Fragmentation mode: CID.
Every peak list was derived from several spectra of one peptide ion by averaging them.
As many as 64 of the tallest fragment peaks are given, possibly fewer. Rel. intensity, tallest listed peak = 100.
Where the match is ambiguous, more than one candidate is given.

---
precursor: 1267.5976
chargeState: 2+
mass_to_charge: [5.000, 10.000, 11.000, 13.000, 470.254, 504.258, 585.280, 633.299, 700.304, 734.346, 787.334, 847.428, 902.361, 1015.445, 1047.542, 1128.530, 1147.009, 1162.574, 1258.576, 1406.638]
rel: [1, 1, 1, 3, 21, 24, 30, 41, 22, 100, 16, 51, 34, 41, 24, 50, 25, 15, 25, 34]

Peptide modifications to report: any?
No reportable modification.

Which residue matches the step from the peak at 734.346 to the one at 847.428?
gap=113.082; residue=leucine or isoleucine (L/I); residue mass=113.084

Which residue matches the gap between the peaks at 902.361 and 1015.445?
The interval measures 113.084 and matches leucine or isoleucine (L/I), residue mass 113.084.

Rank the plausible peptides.
IQIDDDSDLIDEDSLLTEEDLK
P(correct): 0.99
Runners-up: none

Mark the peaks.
[(470.254, "b4"), (504.258, "y4"), (585.280, "b5"), (633.299, "y5"), (700.304, "b6"), (734.346, "y6"), (787.334, "b7"), (847.428, "y7"), (902.361, "b8"), (1015.445, "b9"), (1047.542, "y9"), (1128.530, "b10"), (1147.009, "y20^2"), (1162.574, "y10"), (1258.576, "p-H2O^2"), (1406.638, "y12")]

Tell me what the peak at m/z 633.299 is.
Ion y5 is the peak at m/z 633.299: the last 5 residues (EEDLK), charge 1+.

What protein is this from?
Anamorsin homolog (B6TB21), residues 153 to 174.